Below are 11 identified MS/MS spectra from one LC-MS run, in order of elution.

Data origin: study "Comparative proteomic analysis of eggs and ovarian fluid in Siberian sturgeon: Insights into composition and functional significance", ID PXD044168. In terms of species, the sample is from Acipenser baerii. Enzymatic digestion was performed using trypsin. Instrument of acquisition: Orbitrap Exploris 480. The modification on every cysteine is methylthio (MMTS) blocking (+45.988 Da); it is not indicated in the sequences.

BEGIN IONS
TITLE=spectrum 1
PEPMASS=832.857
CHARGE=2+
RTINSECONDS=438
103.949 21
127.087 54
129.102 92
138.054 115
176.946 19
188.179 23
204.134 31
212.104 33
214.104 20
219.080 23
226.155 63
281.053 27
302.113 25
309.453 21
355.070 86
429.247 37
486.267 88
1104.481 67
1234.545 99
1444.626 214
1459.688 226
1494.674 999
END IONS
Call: AM[Oxidation]PNEEETEEGPQGK isolated at M+3 [0.85]; none of these [0.15]
Intensity explained: 11%
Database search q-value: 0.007
Marked peaks: y1-H2O = 129.102, y2 = 204.134, b2 = 219.080, y4 = 429.247, y5 = 486.267

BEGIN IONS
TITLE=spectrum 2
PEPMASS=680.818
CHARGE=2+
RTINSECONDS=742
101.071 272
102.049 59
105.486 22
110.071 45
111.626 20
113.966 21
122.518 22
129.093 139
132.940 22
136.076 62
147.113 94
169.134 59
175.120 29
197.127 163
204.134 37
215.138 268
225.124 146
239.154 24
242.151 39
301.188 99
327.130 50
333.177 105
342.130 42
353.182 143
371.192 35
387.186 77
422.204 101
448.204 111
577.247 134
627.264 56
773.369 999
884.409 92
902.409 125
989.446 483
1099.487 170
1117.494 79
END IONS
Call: ELQSEPVEDGEK isolated at M+1 [0.99]
Intensity explained: 80%
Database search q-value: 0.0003
Marked peaks: Q immonium = 101.071, y1 = 147.113, int. PV-CO = 169.134, int. PV = 197.127, a2 = 215.138, b2-H2O = 225.124, int. LQ = 242.151, y3 = 333.177, b3-H2O = 353.182, b3 = 371.192, y7++ = 387.186, y4 = 448.204, y5 = 577.247, int. PVEDGE = 627.264, y7 = 773.369, y8 = 902.409, y9 = 989.446, y10-H2O = 1099.487, y10 = 1117.494

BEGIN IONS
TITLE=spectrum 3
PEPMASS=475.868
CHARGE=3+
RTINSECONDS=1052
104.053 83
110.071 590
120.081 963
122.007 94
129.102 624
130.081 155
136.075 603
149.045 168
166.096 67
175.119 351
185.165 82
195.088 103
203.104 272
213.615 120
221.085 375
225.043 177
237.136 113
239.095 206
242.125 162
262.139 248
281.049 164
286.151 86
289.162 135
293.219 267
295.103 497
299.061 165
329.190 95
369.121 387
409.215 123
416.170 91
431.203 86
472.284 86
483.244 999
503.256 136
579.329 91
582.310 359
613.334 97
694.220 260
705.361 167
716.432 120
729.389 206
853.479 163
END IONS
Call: KGDDCEFVGHNR isolated at M+3 [0.99]
Intensity explained: 41%
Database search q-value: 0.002
Marked peaks: H immonium = 110.071, F immonium = 120.081, y1 = 175.119, int. GH = 195.088, y3++ = 213.615, y4++ = 242.125, y2 = 289.162, y4 = 483.244, y5 = 582.310, b6 = 694.220, y6 = 729.389

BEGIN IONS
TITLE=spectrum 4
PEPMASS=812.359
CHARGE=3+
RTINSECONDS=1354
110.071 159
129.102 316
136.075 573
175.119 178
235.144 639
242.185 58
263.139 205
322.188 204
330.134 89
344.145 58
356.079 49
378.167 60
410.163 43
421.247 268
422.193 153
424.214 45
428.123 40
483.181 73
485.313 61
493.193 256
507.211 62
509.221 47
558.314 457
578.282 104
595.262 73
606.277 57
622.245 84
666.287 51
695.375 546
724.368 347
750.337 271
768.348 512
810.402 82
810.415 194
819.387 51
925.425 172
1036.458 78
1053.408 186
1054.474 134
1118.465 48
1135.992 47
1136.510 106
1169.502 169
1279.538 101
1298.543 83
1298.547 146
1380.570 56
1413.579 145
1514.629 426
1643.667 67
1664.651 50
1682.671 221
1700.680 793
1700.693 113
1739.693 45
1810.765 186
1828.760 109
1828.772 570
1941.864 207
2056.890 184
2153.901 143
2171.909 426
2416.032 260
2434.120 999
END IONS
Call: YVDDLKGETDEDEDDHHVFR isolated at M+1 [0.90]
Intensity explained: 62%
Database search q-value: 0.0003
Marked peaks: H immonium = 110.071, Y immonium = 136.075, y1 = 175.119, a2 = 235.144, int. LK = 242.185, b2 = 263.139, y2 = 322.188, int. DDL = 344.145, b3 = 378.167, b4 = 493.193, y4 = 558.314, a5 = 578.282, b5 = 606.277, y5 = 695.375, y6 = 810.402, y7 = 925.425, y8-H2O = 1036.458, y8 = 1054.474, y19++ = 1135.992, b10 = 1136.510, y9 = 1169.502, y10 = 1298.543, b12 = 1380.570, y11 = 1413.579, y12 = 1514.629, y13 = 1643.667, y14-H2O = 1682.671, y14 = 1700.680, b15 = 1739.693, y15-H2O = 1810.765, y15 = 1828.772, y16 = 1941.864, y17 = 2056.890, y18-H2O = 2153.901, y18 = 2171.909

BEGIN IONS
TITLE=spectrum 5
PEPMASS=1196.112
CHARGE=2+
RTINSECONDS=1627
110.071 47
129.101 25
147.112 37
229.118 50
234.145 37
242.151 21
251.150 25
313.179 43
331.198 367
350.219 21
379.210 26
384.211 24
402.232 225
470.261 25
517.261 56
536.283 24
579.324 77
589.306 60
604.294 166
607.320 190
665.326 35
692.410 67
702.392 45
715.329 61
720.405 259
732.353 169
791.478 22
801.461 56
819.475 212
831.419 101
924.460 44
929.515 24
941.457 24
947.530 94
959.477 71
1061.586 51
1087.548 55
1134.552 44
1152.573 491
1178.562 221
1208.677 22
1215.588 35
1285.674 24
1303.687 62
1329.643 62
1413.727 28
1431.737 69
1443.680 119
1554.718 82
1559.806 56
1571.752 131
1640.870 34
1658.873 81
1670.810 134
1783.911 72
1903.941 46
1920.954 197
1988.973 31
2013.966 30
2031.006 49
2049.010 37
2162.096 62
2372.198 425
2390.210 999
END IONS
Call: EVLQHLVQNNQQQVQSDAPSK isolated at M+1 [0.99]
Intensity explained: 79%
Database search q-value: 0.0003
Marked peaks: H immonium = 110.071, y1-H2O = 129.101, y1 = 147.112, b2 = 229.118, y2 = 234.145, int. LQ = 242.151, int. HL = 251.150, y3 = 331.198, int. HLV = 350.219, int. LQH = 379.210, y4 = 402.232, b4 = 470.261, y5 = 517.261, a5 = 579.324, b5-H2O = 589.306, y6 = 604.294, b5 = 607.320, y12++ = 665.326, a6 = 692.410, b6-H2O = 702.392, y7-NH3 = 715.329, b6 = 720.405, y7 = 732.353, a7 = 791.478, b7-H2O = 801.461, b7 = 819.475, y8 = 831.419, b8-H2O = 929.515, y9-H2O = 941.457, b8 = 947.530, y9 = 959.477, b9 = 1061.586, y10 = 1087.548, y11 = 1215.588, b11-H2O = 1285.674, b11 = 1303.687, y12 = 1329.643, b12-H2O = 1413.727, b12 = 1431.737, y13 = 1443.680, y14-NH3 = 1554.718, b13 = 1559.806, y14 = 1571.752, b14-H2O = 1640.870, b14 = 1658.873, y15 = 1670.810, y16 = 1783.911, y17-NH3 = 1903.941, y17 = 1920.954, b17 = 1988.973, y18-H2O = 2031.006, y18 = 2049.010, y19 = 2162.096, precursor = 2390.210

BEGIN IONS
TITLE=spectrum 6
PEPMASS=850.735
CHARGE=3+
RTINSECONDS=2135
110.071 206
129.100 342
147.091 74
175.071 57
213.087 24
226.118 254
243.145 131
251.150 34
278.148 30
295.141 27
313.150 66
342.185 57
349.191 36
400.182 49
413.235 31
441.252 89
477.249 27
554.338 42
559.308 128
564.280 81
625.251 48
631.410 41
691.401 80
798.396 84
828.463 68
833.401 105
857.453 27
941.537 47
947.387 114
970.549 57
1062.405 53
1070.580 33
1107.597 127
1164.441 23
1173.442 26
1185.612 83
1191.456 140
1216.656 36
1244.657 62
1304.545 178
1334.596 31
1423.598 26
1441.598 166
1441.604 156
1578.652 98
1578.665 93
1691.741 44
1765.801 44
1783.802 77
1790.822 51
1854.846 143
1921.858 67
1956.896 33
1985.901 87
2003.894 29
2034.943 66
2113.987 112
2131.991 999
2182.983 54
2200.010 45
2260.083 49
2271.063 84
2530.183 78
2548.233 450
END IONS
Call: SSNKPLMVIHHLEDCPHSQAMK isolated at M+2 [0.99]
Intensity explained: 58%
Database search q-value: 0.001
Marked peaks: H immonium = 110.071, b2 = 175.071, int. NK = 243.145, int. IH = 251.150, y2 = 278.148, int. PLM = 342.185, y3 = 349.191, b4-NH3 = 400.182, int. PLMV = 441.252, y4 = 477.249, int. PLMVI = 554.338, y5 = 564.280, int. PLMVIH = 691.401, y7 = 798.396, b8 = 857.453, y8 = 947.387, b9 = 970.549, y9 = 1062.405, b10 = 1107.597, y10-H2O = 1173.442, y10 = 1191.456, a11 = 1216.656, b11 = 1244.657, y11 = 1304.545, y12-H2O = 1423.598, y12 = 1441.604, y13 = 1578.665, y14 = 1691.741, y15 = 1790.822, y16 = 1921.858, y17 = 2034.943, y18-H2O = 2113.987, y18 = 2131.991, b19-NH3 = 2182.983, b19 = 2200.010, y19 = 2260.083, b20 = 2271.063

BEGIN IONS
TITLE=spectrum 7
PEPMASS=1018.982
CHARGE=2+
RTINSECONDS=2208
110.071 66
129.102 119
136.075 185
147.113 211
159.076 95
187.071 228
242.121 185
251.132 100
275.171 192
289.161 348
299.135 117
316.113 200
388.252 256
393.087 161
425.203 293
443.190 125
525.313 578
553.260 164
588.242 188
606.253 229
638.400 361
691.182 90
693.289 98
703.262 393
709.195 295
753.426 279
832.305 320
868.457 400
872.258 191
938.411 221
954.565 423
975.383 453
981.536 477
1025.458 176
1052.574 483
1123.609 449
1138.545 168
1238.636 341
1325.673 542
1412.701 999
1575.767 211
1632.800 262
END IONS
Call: GTTGSGYSSDAALDDIHIQK isolated at M+1 [0.99]
Intensity explained: 63%
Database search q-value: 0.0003
Marked peaks: H immonium = 110.071, y1-H2O = 129.102, Y immonium = 136.075, y1 = 147.113, b2 = 159.076, int. DA = 187.071, y2 = 275.171, b4-H2O = 299.135, y3 = 388.252, b6-H2O = 443.190, y4 = 525.313, b7-H2O = 606.253, y5 = 638.400, b8-H2O = 693.289, y6 = 753.426, y7 = 868.457, y8 = 981.536, y9 = 1052.574, y10 = 1123.609, y11 = 1238.636, y12 = 1325.673, y13 = 1412.701, y14 = 1575.767, y15 = 1632.800

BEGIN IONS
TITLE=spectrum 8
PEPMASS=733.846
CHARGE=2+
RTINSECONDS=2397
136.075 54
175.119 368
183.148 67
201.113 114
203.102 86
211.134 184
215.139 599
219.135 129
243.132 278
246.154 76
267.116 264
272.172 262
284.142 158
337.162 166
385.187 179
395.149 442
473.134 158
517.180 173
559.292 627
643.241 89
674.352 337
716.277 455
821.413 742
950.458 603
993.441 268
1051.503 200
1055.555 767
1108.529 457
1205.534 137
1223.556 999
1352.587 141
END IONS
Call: LEDGTEFDSSLPR isolated at M+1 [0.99]
Intensity explained: 53%
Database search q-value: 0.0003
Marked peaks: y1 = 175.119, a2 = 215.139, b2 = 243.132, y2 = 272.172, y6 = 674.352, y7 = 821.413, y8 = 950.458, y9 = 1051.503, y10 = 1108.529, y11-H2O = 1205.534, y11 = 1223.556, y12 = 1352.587

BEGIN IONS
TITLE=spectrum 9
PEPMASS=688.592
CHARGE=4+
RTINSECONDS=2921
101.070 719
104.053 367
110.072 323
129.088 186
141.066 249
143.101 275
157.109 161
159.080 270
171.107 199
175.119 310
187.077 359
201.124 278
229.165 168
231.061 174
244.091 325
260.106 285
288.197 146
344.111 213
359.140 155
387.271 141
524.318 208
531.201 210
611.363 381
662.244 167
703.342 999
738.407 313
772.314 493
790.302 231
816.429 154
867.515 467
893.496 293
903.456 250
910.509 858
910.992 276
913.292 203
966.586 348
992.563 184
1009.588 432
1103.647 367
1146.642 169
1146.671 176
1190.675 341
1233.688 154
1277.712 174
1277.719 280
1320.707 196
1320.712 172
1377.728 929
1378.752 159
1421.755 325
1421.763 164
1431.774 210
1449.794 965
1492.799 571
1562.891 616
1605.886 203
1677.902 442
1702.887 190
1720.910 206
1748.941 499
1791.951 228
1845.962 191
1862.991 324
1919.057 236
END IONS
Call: ADQDTMQVAADIATSSHVQK[Carbamyl]SHVLR [0.90]
Intensity explained: 37%
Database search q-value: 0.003
Marked peaks: Q immonium = 101.070, M immonium = 104.053, H immonium = 110.072, y1-H2O = 157.109, y1 = 175.119, y2 = 288.197, y3 = 387.271, b5 = 531.201, y5 = 611.363, b6 = 662.244, b7 = 790.302, y7-NH3 = 893.496, y7 = 910.509, y8-NH3 = 992.563, y8 = 1009.588, y9 = 1146.642, y10 = 1233.688, y11 = 1320.712, y12 = 1421.763, y13 = 1492.799, y14 = 1605.886, y15-H2O = 1702.887, y15 = 1720.910, y16 = 1791.951, y17-NH3 = 1845.962, y17 = 1862.991

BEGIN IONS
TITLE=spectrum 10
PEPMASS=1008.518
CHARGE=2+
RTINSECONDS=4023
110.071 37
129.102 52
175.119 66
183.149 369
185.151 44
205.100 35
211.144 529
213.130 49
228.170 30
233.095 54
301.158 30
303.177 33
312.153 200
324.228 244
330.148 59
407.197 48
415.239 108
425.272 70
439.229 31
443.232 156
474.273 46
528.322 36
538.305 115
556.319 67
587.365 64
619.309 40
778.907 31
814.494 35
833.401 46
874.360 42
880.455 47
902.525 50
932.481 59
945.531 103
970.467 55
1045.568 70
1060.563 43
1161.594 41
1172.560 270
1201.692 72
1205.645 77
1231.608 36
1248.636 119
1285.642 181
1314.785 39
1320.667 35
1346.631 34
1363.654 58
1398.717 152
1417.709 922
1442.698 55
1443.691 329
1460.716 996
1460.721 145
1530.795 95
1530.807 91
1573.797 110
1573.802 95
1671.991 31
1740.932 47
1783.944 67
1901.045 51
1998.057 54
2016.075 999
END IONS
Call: MTPILPDSTDMNILK[Carbamyl]QR [0.90]
Intensity explained: 37%
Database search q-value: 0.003
Marked peaks: y1 = 175.119, a2 = 205.100, b2 = 233.095, y2 = 303.177, int. PIL = 324.228, b3 = 330.148, a4 = 415.239, b4 = 443.232, y3 = 474.273, a5 = 528.322, b5-H2O = 538.305, b5 = 556.319, y4 = 587.365, y6 = 814.494, y7 = 945.531, y8 = 1060.563, y9 = 1161.594, y10-NH3 = 1231.608, y10 = 1248.636, y11-NH3 = 1346.631, y11 = 1363.654, y12-H2O = 1442.698, y12-NH3 = 1443.691, y12 = 1460.716, y13 = 1573.802, y15 = 1783.944

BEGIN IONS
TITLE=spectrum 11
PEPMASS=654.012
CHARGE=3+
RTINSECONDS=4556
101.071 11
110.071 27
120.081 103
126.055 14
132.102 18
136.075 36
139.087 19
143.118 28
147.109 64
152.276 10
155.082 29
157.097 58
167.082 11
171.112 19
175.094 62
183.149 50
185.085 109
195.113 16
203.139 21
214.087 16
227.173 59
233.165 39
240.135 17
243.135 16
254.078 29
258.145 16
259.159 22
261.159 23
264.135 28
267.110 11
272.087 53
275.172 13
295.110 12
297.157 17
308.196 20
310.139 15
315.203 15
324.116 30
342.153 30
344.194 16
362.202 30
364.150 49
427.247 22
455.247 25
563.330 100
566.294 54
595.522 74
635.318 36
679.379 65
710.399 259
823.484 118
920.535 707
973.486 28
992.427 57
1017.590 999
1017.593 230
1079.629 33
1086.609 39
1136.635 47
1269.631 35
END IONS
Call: ILAEYVPGAAFM[Oxidation]LGFSQK isolated at M+2 [0.90]
Intensity explained: 12%
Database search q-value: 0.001
Marked peaks: Q immonium = 101.071, F immonium = 120.081, Y immonium = 136.075, b2 = 227.173, y2-NH3 = 258.145, y2 = 275.172, y3-H2O = 344.194, y3 = 362.202, y5 = 566.294, y12++ = 635.318, y6 = 679.379, y8 = 973.486, y12 = 1269.631